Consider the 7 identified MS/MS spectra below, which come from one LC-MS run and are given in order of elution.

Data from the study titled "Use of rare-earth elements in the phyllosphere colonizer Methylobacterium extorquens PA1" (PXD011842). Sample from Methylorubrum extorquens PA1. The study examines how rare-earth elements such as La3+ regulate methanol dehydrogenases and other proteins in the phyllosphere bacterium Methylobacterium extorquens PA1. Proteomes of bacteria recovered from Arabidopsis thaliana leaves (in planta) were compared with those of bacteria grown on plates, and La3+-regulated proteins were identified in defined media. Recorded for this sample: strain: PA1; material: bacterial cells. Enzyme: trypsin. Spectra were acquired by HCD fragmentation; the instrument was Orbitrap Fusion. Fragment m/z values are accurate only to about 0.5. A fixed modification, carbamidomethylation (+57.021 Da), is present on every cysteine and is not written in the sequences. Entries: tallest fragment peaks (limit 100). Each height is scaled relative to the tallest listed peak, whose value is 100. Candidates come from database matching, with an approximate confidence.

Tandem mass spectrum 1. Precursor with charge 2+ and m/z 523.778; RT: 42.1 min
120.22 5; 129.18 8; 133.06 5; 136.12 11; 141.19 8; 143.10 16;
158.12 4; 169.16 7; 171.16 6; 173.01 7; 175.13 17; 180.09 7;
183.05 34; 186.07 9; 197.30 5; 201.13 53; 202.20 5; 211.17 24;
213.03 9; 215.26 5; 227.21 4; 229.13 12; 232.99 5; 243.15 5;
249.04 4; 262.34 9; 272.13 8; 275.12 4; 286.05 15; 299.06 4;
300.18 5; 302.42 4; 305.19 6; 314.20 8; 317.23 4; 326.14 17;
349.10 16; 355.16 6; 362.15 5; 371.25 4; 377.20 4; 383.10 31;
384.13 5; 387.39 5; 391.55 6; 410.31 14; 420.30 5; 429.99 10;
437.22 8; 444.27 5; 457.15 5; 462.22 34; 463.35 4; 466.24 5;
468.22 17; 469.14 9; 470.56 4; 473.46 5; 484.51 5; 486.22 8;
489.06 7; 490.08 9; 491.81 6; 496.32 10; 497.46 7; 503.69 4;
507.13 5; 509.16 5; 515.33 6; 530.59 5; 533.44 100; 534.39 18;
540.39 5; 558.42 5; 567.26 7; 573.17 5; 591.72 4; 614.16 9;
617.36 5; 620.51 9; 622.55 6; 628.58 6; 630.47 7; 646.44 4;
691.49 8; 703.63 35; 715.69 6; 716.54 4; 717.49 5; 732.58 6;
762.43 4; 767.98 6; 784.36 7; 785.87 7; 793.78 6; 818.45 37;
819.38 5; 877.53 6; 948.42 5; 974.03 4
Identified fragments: 158.12 [y1-NH3], 175.13 [y1], 201.13 [a2], 211.17 [b2-H2O], 229.13 [b2], 262.34 [y2], 326.14 [b3-H2O], 349.10 [y3], 383.10 [b4-H2O], 384.13 [b4-H2O 13C], 444.27 [y4-H2O], 462.22 [y4], 463.35 [y4 13C], 496.32 [b5-H2O], 533.44 [y5], 534.39 [y5 13C], 567.26 [b6-H2O], 646.44 [y6], 703.63 [y7], 818.45 [y8], 819.38 [y8 13C]
Top candidate: EVDGLALSSR
Posterior probability: 0.99
Other possibilities: none in contention
Monoisotopic mass: 1045.5404 Da; Share of listed intensity explained: 46%; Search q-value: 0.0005; Protein: Pantothenate synthetase (panC, A0A2N9ASB0); Taxon: Methylorubrum extorquens

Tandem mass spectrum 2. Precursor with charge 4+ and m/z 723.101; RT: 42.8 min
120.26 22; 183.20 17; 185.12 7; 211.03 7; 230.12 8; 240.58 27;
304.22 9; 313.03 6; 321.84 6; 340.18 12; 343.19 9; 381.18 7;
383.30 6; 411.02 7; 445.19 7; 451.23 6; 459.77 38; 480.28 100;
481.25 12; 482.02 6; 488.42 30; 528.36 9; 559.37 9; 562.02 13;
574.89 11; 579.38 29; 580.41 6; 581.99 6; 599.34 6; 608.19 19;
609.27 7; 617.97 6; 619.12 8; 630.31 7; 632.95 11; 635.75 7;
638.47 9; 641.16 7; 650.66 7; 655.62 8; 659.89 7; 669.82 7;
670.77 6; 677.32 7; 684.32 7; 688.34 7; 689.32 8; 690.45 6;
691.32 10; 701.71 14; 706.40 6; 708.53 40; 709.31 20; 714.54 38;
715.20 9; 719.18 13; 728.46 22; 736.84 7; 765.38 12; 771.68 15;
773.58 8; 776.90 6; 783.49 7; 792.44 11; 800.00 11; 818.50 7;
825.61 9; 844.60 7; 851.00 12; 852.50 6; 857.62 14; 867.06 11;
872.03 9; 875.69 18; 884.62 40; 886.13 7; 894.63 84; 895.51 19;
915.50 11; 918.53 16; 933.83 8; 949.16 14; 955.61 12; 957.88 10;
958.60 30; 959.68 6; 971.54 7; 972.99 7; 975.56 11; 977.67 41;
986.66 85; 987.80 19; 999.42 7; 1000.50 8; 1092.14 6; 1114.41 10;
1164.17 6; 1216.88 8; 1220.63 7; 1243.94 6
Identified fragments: 120.26 [imm F], 185.12 [b2], 304.22 [b3-H2O], 383.30 [y3], 451.23 [b4], 459.77 [y8(2+)], 480.28 [y4], 481.25 [y4 13C], 488.42 [y9(2+)], 562.02 [y10(2+)], 579.38 [y5], 580.41 [y5 13C], 617.97 [b11(2+)], 638.47 [y17(3+)], 708.53 [y6], 714.54 [y19(3+)], 884.62 [b16(2+)], 918.53 [y8], 957.88 [b17(2+)], 975.56 [y9], 977.67 [b18-H2O(2+) or b9], 986.66 [b18(2+)]
Top candidate: SPHENPSVETRTESDTFGPIEVPAHR
Posterior probability: 0.99
Other possibilities: none in contention
Monoisotopic mass: 2888.3689 Da; Share of listed intensity explained: 41%; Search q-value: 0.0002; Protein: Fumarate hydratase class II (fumC, A0AAX3W8Y6); Taxon: Methylorubrum extorquens

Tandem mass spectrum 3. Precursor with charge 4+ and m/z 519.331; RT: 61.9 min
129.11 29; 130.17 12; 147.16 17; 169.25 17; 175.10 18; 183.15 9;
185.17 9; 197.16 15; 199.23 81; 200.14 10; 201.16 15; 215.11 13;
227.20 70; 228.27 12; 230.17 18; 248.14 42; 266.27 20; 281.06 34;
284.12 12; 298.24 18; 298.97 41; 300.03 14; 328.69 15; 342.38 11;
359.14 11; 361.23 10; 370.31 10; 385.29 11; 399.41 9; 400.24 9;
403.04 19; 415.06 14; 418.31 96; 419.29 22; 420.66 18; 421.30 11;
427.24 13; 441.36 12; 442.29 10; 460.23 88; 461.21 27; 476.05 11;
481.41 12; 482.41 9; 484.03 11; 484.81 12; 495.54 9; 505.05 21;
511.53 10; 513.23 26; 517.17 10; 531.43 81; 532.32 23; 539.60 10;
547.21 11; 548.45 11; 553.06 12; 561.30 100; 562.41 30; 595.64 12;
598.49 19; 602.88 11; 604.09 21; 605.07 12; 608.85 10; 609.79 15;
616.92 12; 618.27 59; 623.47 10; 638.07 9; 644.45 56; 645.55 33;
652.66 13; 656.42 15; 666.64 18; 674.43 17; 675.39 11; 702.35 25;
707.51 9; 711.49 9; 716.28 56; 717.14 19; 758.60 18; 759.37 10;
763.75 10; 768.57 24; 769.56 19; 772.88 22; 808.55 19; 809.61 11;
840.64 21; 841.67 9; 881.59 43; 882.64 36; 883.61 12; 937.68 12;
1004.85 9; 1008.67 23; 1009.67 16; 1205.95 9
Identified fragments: 129.11 [y1-H2O], 147.16 [y1], 199.23 [a2], 227.20 [b2], 230.17 [y2-H2O], 248.14 [y2], 298.24 [b3], 361.23 [y3], 418.31 [y4], 427.24 [b4], 476.05 [b9(2+)], 531.43 [y5], 532.32 [y5 13C], 618.27 [b12(2+)], 644.45 [y6], 666.64 [b13(2+)], 716.28 [b14(2+)], 840.64 [y8], 841.67 [y8 13C]
Top candidate: LLAEGKKPIQGVPVLLGITK
Posterior probability: 0.99
Other possibilities: none in contention
Monoisotopic mass: 2073.2925 Da; Share of listed intensity explained: 34%; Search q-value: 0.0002; Protein: DNA-directed RNA polymerase subunit beta' (rpoC, A9W8N9); Taxon: Methylorubrum extorquens

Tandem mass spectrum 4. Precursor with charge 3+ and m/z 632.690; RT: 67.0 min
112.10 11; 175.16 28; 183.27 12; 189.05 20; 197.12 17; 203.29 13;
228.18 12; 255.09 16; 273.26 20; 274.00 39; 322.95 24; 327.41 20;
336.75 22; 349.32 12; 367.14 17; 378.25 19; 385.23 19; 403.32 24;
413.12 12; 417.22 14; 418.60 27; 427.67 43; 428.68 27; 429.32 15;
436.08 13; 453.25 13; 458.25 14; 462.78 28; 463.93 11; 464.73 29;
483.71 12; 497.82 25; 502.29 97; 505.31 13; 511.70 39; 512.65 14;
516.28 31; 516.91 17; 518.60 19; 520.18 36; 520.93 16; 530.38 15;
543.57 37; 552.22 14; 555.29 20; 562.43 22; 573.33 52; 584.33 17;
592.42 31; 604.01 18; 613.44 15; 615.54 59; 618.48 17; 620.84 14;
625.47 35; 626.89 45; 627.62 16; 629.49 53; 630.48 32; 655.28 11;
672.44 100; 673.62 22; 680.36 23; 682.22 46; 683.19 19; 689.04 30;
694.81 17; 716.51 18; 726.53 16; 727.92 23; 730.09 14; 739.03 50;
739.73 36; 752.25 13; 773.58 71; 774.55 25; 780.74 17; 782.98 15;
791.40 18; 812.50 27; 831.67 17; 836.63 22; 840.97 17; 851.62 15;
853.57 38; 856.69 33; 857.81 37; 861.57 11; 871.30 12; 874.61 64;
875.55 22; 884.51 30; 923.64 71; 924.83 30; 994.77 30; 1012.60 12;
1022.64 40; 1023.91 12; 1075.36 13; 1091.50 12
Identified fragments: 175.16 [y1], 274.00 [y2], 336.75 [b6(2+)], 385.23 [b7(2+) or y3-H2O], 403.32 [y3], 417.22 [b4], 502.29 [y4], 511.70 [b10(2+)], 516.28 [y10(2+)], 562.43 [b11(2+)], 573.33 [b5], 615.54 [y5], 626.89 [precursor-H2O(3+)], 672.44 [b6], 673.62 [b6 13C], 716.51 [y6], 773.58 [y7], 774.55 [y7 13C], 861.57 [b17(2+)], 874.61 [y8], 875.55 [y8 13C], 923.64 [b9], 924.83 [b9 13C], 1022.64 [b10]
Top candidate: DTSLRVPPGVTGTIVEVR
Posterior probability: 0.99
Other possibilities: none in contention
Monoisotopic mass: 1895.0476 Da; Share of listed intensity explained: 37%; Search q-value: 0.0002; Protein: DNA-directed RNA polymerase subunit beta (rpoB, A9W8N8); Taxon: Methylorubrum extorquens

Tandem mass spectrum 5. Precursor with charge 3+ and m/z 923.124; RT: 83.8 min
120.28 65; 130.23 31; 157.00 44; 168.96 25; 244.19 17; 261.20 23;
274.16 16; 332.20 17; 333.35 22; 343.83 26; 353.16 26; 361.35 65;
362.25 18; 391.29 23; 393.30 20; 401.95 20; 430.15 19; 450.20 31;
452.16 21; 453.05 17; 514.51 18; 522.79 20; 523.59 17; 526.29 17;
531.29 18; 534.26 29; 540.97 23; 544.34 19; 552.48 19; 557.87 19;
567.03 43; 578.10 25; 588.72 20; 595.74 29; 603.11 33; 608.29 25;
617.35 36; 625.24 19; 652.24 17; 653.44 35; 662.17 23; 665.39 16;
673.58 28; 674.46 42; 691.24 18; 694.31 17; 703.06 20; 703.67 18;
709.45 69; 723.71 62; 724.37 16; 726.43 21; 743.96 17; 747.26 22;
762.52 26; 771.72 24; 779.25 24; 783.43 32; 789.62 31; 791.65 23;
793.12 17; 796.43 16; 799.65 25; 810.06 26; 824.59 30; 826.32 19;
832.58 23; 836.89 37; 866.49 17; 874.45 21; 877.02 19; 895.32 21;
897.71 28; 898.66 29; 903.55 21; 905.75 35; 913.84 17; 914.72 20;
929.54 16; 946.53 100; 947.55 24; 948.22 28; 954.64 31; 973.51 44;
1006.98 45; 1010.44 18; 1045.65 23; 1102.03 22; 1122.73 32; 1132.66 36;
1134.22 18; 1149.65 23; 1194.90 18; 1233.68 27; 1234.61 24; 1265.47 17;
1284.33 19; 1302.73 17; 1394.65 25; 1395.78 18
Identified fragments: 120.28 [imm F], 274.16 [y2], 332.20 [b3], 361.35 [y3], 362.25 [y3 13C], 531.29 [y5], 567.03 [y11(2+)], 617.35 [b6], 709.45 [b13(2+)], 832.58 [y8 or y16(2+)], 929.54 [y9-NH3], 946.53 [y9], 947.55 [y9 13C], 1045.65 [y10], 1132.66 [y11], 1233.68 [b11], 1234.61 [b11 13C]
Top candidate: AIFLGDDRTDEIAFASVNEDGGISVR
Posterior probability: 0.99
Other possibilities: none in contention
Monoisotopic mass: 2766.3461 Da; Share of listed intensity explained: 24%; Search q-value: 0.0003

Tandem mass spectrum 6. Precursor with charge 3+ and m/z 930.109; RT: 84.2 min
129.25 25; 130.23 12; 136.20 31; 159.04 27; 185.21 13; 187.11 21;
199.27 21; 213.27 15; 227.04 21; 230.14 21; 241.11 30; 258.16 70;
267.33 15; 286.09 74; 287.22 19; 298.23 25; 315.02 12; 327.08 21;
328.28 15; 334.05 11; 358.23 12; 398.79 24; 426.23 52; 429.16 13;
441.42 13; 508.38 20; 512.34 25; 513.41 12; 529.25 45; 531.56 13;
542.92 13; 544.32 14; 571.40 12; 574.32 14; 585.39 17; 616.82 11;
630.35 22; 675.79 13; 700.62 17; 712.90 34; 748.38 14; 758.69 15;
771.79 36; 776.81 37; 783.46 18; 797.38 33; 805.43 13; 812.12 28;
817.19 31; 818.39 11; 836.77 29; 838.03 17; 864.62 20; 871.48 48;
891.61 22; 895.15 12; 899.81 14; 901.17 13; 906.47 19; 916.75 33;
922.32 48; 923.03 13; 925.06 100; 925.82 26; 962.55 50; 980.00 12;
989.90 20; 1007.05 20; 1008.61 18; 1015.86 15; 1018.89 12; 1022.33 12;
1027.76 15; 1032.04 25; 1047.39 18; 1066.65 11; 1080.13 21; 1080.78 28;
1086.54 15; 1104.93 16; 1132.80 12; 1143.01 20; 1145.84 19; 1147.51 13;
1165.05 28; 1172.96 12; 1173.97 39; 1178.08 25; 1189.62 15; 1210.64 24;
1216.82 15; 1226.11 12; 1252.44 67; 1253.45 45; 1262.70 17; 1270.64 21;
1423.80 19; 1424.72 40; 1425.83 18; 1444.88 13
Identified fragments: 136.20 [imm Y], 159.04 [imm W], 258.16 [a2], 286.09 [b2], 426.23 [b4-H2O], 529.25 [y5], 630.35 [y6 or b5], 776.81 [y14(2+)], 797.38 [b13(2+)], 812.12 [y15(2+)], 925.06 [y17(2+)], 1066.65 [y10], 1080.13 [y19(2+) or b18(2+)], 1172.96 [y20(2+)], 1216.82 [y21(2+)], 1252.44 [y22(2+)], 1423.80 [y13]
Top candidate: WVASWFYPEAKPMETFTSTPGAER
Posterior probability: 0.99
Other possibilities: none in contention
Monoisotopic mass: 2787.3003 Da; Share of listed intensity explained: 29%; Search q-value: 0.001

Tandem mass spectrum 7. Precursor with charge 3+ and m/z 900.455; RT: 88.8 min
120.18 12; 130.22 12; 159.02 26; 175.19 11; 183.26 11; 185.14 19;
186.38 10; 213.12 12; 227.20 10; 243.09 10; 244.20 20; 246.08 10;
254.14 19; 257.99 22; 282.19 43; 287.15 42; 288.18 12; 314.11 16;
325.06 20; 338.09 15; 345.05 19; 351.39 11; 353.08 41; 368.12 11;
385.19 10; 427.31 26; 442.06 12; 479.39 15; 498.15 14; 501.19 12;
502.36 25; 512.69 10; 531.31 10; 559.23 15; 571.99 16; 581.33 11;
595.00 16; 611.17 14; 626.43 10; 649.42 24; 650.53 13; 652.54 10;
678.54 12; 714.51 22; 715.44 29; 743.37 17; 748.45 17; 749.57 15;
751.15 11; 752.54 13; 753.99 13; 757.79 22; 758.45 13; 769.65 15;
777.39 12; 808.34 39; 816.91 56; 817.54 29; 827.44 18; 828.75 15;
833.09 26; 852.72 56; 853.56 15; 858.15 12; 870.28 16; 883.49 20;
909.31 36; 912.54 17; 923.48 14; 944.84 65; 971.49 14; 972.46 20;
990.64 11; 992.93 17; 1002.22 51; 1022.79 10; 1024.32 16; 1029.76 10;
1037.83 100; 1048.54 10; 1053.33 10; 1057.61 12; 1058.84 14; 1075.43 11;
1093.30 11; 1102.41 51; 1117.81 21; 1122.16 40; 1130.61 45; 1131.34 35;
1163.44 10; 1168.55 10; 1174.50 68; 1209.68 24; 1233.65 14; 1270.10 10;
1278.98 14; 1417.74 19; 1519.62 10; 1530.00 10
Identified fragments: 120.18 [imm F], 175.19 [y1], 183.26 [b2], 254.14 [a3], 282.19 [b3], 353.08 [b4], 502.36 [y4], 626.43 [b7], 714.51 [y6 or b15(2+)], 743.37 [y13(2+)], 816.91 [y14(2+)], 852.72 [y15(2+)], 883.49 [b10], 909.31 [y16(2+)], 944.84 [y17(2+)], 1002.22 [y18(2+)], 1037.83 [y19(2+)], 1102.41 [y20(2+)], 1130.61 [y21(2+)], 1174.50 [y22(2+)], 1209.68 [y23(2+)]
Top candidate: [-17.0265]-QAVASGEADAIAFGRPYIANPDLVDR
Posterior probability: 0.99
Other possibilities: none in contention
Monoisotopic mass: 2698.3351 Da; Share of listed intensity explained: 38%; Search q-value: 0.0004